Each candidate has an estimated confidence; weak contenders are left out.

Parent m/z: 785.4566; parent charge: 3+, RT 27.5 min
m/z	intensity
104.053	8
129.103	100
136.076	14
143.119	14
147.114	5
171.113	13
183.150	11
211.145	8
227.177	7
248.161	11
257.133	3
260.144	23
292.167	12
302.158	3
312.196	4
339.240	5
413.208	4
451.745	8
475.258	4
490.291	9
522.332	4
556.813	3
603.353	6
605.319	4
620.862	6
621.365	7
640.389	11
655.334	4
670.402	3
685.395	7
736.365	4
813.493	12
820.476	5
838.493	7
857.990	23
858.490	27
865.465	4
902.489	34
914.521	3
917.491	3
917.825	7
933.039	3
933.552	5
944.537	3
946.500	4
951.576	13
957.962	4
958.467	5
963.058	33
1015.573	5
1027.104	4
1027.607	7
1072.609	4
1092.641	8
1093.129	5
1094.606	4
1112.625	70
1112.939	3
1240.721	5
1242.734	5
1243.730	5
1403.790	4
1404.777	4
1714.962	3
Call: AVMKPIPTLYKPLPTVDLETK - confident, 99%
Mods: none
Chemical formula: C110H184N24O30S
Precursor error: +6.3 ppm
Cleavages seen: 15 of 20
Protein match: Chorismate synthase (aroC, A0A8S0XXA5)
Position in protein: 302-322
Residues the ladder does not order: A1-V2, P7-T8, P14-V16, L18-E19
Labelled peaks: 104.053 immonium M, 129.103 y1-H2O, 136.076 immonium Y, 143.119 a2, 147.114 y1, 171.113 b2, 183.150 internal PI-CO, 211.145 internal PI, 248.161 y2, 260.144 internal MK, 292.167 internal YK, 302.158 b3, 312.196 internal IPT, 339.240 internal KPI, 413.208 internal PTVD, 451.745 y8^2, 475.258 internal PTLY, 490.291 y4, 522.332 internal PIPTL, 556.813 y10^2, 603.353 internal PTLYK, 605.319 y5, 620.862 y11^2, 621.365 y11^2+i, 640.389 b6, 655.334 internal PTVDLE, 670.402 b12^2, 685.395 internal PIPTLY, 820.476 b8-H2O, 838.493 b8, 857.990 y15^2, 858.490 y15^2+i, 902.489 y8, 914.521 y16^2, 933.039 b17^2, 951.576 b9, 963.058 y17^2, 1015.573 y9, 1027.104 y18^2, 1027.607 y18^2+i, 1094.606 y10-H2O, 1112.625 y10, 1240.721 y11, 1242.734 b11, 1243.730 b11+i, 1403.790 y12, 1714.962 y15

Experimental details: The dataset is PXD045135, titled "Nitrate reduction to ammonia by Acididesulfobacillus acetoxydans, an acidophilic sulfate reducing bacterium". The origin of the sample is Acididesulfobacillus acetoxydans. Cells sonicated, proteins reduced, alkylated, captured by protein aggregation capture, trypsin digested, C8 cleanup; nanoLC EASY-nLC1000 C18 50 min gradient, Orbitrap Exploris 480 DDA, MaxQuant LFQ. The sample: strain: DSM 29876; material: cells; medium: anoxic basal medium with glycerol and yeast extract; time: mid-exponential phase; treatment: sulfate as electron acceptor (20 mM sulfate). Enzymatic digestion was performed using trypsin. Instrument used: Orbitrap Exploris 480. Fragmentation used: HCD.